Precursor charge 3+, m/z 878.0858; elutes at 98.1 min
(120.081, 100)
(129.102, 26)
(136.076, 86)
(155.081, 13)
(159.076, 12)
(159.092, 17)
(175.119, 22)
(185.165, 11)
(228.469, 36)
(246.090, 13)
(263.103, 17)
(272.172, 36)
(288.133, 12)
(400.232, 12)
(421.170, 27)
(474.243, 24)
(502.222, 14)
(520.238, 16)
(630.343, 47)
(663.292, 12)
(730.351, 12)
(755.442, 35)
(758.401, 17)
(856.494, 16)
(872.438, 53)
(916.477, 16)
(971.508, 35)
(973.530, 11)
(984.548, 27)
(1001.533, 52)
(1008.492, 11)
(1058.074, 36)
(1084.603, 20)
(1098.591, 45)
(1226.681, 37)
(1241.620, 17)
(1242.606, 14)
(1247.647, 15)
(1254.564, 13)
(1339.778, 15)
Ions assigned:
| m/z | ion |
|---|---|
| 175.119 | y1 +R |
| 272.172 | y2 +P |
| 474.243 | y4 +CV |
| 630.343 | y6 +GV |
| 758.401 | y7 +Q |
| 872.438 | y8 +N |
| 971.508 | y9 +V |
| 1084.603 | y10 +L |
| 1247.647 | y11 +Y |
| 246.090 | b2 +MN |
| 1242.606 | y22-NH3^2 |
| 120.081 | imm(F) |
| 136.076 | imm(Y) |
| 159.092 | imm(W) |
Sequence: MNSTPSGEWFTFYLVNQGVCVPR
Probability correct: 90%
Precursor mass error: +4.0 ppm | Backbone bonds with an ion: 10 of 22 | Residues the ladder does not order: M1-N2, S3-F12, G18-V19, C20-V21
Looks chimeric with: GTFDVIGLYEEAIKNGATPIQELR (3+), giving b2 159.076, b4 421.170, b5 520.238, y6 755.442, y9 984.548, y10 1098.591, y11 1226.681

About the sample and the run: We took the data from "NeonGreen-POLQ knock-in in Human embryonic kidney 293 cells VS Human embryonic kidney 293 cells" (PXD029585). Biological source: Homo sapiens. Sample conditions: strain: HEK-293T; material: nuclear extract; extract: mNeonGreen-Trap immunoprecipitation. Proteolysis was carried out with trypsin. Spectra were recorded on Orbitrap Exploris 480 using HCD fragmentation.